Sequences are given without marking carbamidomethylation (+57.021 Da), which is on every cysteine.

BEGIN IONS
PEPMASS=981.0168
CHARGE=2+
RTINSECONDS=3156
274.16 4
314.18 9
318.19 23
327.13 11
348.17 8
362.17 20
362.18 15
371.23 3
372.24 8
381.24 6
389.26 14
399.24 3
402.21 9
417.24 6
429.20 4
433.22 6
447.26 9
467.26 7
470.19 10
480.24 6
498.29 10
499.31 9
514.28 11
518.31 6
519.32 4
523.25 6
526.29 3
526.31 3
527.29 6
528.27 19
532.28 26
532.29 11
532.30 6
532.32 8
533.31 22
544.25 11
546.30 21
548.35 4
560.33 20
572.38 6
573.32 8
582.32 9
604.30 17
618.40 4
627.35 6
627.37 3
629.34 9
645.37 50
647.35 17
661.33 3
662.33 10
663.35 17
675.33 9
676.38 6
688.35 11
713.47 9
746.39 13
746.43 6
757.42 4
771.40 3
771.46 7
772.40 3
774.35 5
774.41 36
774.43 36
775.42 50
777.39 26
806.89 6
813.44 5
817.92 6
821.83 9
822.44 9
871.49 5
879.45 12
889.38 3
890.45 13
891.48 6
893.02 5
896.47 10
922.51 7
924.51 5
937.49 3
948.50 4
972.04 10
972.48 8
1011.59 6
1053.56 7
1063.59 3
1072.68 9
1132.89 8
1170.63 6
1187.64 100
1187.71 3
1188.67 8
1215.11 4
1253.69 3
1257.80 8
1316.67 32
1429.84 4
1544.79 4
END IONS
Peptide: AVFVDLEPTVIDEVRTGT, probability 90%
Theoretical neutral mass: 1960.0153 Da; Cleavage: one end was not made by the enzyme
Fragment annotation: 362.18: int FVD; 399.24: b4-H2O; 417.24: b4; 514.28: b5-H2O; 526.29: int PTVID; 532.28: b5; 533.31: y5; 627.35: b6-H2O; 645.37: b6; 774.41: b7; 777.39: y7; 813.44: y15-H2O++; 822.44: y15++; 890.45: y8; 972.48: y9-NH3; 1053.56: b10-H2O; 1170.63: y11-NH3; 1187.64: y11; 1316.67: y12; 1544.79: y14

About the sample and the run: Biological source: Arabidopsis thaliana. Digestion protease: trypsin. Recorded with CID fragmentation (instrument: timsTOF Pro).